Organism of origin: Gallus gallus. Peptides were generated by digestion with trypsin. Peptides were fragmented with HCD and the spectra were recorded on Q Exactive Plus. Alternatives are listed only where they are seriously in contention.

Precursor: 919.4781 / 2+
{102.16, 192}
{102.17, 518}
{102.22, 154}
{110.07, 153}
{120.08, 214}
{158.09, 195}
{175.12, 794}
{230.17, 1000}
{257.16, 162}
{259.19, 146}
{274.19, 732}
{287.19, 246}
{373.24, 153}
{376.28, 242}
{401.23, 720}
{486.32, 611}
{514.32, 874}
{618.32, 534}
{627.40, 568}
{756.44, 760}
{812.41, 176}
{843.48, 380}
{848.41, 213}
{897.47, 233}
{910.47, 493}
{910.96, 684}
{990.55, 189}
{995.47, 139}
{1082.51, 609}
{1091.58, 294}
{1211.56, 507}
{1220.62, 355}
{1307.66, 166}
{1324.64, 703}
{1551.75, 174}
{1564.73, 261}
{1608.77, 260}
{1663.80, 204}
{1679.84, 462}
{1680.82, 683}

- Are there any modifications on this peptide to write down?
  Yes. Modification(s): a TMT 6/10/11-plex tag on the N-terminus.

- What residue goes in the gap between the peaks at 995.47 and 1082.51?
  Subtraction gives 87.04, which matches the residue mass of serine (S) (87.03).

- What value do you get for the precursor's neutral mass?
  It comes to 1836.942 Da, via (m/z − 1.00728) × 2.

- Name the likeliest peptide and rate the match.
  #1 [TMT6plex]-GNILESFTESQEVR | almost certain, 99%

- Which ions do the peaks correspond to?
  120.08: immonium F, 158.09: y1-NH3+, 175.12: y1+, 230.17: whole tag, 257.16: y2-NH3+, 259.19: a1+, 274.19: y2+, 287.19: b1+, 373.24: a2+, 401.23: b2+, 486.32: a3+, 514.32: b3+, 618.32: y5+, 627.40: b4+, 756.44: b5+, 843.48: b6+, 848.41: y7+, 910.47: parent-H2O++, 910.96: parent-NH3++, 990.55: b7+, 995.47: y8+, 1082.51: y9+, 1091.58: b8+, 1211.56: y10+, 1220.62: b9+, 1307.66: b10+, 1324.64: y11+, 1551.75: y13+

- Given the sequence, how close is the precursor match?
  That is an error of -0.2 ppm, since the calculated m/z is 919.4783.